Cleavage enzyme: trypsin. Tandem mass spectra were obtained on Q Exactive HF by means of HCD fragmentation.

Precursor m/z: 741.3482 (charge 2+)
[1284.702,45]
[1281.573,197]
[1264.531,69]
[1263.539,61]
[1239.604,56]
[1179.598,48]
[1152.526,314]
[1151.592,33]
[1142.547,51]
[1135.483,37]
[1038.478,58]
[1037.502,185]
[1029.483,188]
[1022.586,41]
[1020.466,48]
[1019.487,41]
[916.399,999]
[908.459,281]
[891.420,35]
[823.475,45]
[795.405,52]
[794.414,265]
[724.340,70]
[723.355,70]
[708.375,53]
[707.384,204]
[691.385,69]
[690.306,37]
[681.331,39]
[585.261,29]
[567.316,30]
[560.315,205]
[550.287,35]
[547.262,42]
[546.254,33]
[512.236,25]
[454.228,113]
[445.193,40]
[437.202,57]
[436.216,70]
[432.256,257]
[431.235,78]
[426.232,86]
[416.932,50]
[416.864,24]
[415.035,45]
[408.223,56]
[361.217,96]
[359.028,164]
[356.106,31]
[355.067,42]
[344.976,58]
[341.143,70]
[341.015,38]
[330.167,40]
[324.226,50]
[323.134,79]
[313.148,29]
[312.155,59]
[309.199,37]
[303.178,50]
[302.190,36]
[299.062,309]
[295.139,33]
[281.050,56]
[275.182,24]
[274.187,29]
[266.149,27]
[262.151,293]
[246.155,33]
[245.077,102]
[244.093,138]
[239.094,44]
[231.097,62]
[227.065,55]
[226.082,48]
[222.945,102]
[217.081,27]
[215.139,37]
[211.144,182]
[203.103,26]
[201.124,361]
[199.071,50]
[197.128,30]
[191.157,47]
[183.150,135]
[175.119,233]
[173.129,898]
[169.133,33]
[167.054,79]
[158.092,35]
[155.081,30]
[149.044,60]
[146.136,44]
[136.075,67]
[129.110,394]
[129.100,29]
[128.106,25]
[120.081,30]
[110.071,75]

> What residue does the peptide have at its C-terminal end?
That is arginine (R).

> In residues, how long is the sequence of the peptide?
Peptide length = 13 residues.

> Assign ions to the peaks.
120.081 (imm. F), 158.092 (y1-NH3), 173.129 (a2), 175.119 (y1), 201.124 (b2), 217.081 (int ED-CO), 226.082 (int EN-H2O), 227.065 (int ED-H2O), 244.093 (int EN), 245.077 (int ED), 262.151 (y2), 312.155 (b3-H2O), 330.167 (b3), 361.217 (y3), 432.256 (y4), 445.193 (b4), 560.315 (y5), 707.384 (y6), 794.414 (y7), 908.459 (y8), 1019.487 (y9-H2O), 1020.466 (y9-NH3), 1037.502 (y9), 1152.526 (y10), 1281.573 (y11)

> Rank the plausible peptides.
#1 SLEDENSFQAVSR (firm, 99%)

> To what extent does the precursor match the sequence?
theoretical_mz=741.3470; error=+1.6 ppm.